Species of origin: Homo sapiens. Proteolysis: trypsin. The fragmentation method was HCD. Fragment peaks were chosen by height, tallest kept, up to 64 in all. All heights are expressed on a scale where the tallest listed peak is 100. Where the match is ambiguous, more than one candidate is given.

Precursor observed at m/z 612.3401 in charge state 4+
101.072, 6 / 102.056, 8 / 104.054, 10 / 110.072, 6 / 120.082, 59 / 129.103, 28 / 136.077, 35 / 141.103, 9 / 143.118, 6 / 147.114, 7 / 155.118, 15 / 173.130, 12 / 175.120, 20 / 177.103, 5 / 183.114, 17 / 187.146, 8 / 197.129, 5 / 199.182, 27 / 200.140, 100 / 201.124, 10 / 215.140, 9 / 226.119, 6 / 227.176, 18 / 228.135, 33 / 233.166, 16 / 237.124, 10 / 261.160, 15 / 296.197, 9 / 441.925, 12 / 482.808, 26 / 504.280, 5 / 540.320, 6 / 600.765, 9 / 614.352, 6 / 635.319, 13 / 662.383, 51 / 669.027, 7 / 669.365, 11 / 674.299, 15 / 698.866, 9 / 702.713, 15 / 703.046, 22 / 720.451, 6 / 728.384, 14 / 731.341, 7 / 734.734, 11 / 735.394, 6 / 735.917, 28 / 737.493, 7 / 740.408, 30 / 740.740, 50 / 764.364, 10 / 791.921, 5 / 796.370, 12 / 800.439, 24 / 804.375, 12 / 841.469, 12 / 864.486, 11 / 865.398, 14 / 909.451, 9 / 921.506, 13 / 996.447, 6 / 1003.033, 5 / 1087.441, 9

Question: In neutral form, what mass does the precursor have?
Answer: By the relation M = (m/z − 1.00728) × 4, M is 2445.331 Da.

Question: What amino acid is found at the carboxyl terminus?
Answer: Arginine, written R.

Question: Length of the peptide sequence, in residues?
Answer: It contains 20 residues.

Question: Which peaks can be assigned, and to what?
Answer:
175.120  y1 +R
482.808  y8²⁺
540.320  y9²⁺ +D
662.383  y11²⁺ +PF
441.925  y11³⁺
735.917  y12²⁺ +F
800.439  y13²⁺ +E
864.486  y14²⁺ +K
921.506  y15²⁺ +N
1003.033  y16²⁺ +Y
669.027  y16³⁺
702.713  y17³⁺ +T
740.408  y18³⁺ +L
228.135  b2 +NI
720.451  y6-NH3
791.921  y13-NH3²⁺
200.140  a2
187.146  internal LT-CO
197.129  internal PV
199.182  internal IL-CO
215.140  internal LT
226.119  internal QP
227.176  internal IL
101.072  imm Q
102.056  imm E
120.082  imm F
136.077  imm Y
669.365  y16³⁺ isotope
703.046  y17³⁺ isotope
740.740  y18³⁺ isotope

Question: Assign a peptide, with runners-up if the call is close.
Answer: NILTYNKEFPFDVQPVPLRR (confidence 0.99)

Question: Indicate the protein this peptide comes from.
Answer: Axin interactor, dorsalization-associated protein (AIDA, Q96BJ3), residues 100 to 119.

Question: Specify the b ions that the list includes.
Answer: b2.

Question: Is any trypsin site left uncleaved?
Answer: 2 left uncut: after K7 and R19.